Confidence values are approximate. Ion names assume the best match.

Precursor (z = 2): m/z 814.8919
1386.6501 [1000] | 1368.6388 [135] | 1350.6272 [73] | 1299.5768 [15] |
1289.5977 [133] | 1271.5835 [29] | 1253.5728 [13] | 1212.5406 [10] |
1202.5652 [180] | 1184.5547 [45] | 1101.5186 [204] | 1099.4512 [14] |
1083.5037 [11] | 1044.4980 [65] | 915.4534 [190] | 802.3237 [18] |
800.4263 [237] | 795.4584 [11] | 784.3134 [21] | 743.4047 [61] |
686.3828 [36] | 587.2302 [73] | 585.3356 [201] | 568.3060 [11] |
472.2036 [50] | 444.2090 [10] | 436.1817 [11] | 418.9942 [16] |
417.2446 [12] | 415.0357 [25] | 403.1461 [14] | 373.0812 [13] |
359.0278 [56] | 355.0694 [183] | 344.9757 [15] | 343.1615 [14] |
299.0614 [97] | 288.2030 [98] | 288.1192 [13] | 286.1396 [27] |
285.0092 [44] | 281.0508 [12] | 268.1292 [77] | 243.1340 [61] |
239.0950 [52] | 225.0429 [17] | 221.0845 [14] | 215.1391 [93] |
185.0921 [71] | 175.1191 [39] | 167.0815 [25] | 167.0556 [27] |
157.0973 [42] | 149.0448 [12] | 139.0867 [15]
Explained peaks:
175.1191 y1 +R
288.2030 y2 +I
417.2446 y3 +E
585.3356 y5 +PA
686.3828 y6 +T
743.4047 y7 +G
800.4263 y8 +G
915.4534 y9 +D
1044.4980 y10 +E
1101.5186 y11 +G
1202.5652 y12 +T
1289.5977 y13 +S
1386.6501 y14 +P
243.1340 b2 +LE
1212.5406 b13
568.3060 y5-NH3
1083.5037 y11-H2O
1184.5547 y12-H2O
1271.5835 y13-H2O
1368.6388 y14-H2O
215.1391 a2
157.0973 int(PS-CO)
167.0815 int(PS-H2O)
185.0921 int(PS)
268.1292 int(PST-H2O)
286.1396 int(PST)
288.1192 int(TGE)
343.1615 int(PSTG)
403.1461 int(TGED)
472.2036 int(PSTGE)
587.2302 int(PSTGED)
Leading candidate: LEPSTGEDGGTPAEIR
Conf.: 0.99
Modifications: none
Chemical formula: C67H109N19O28
Error: +0.2 ppm
Explained intensity: 81%
Backbone bonds with an ion: 13 of 15
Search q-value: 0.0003
Protein: Exosortase/archaeosortase family protein (NCAV_0569, A0A2K5AQ47)
Residues: 430-445
Organism: Candidatus Nitrosocaldus
Measured neutral mass: 1627.769 Da
Residues the ladder does not order: L1-E2, P12-A13

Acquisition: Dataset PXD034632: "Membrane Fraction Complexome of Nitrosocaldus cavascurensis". Source organism: Candidatus Nitrosocaldus cavascurensis. Experimental condition: material: cell membrane fraction; medium: freshwater medium with 1 mM ammonium chloride and 1 mM pyruvate; setting: bioreactor batch culture at 68 °C, pH 7.0; extract: n-dodecyl-beta-D-maltoside solubilized membrane proteins, blue-native PAGE gel bands. Proteins were proteolysed with trypsin. Acquisition instrument: Q Exactive HF. Note that fragments of known charge are reported as if singly charged.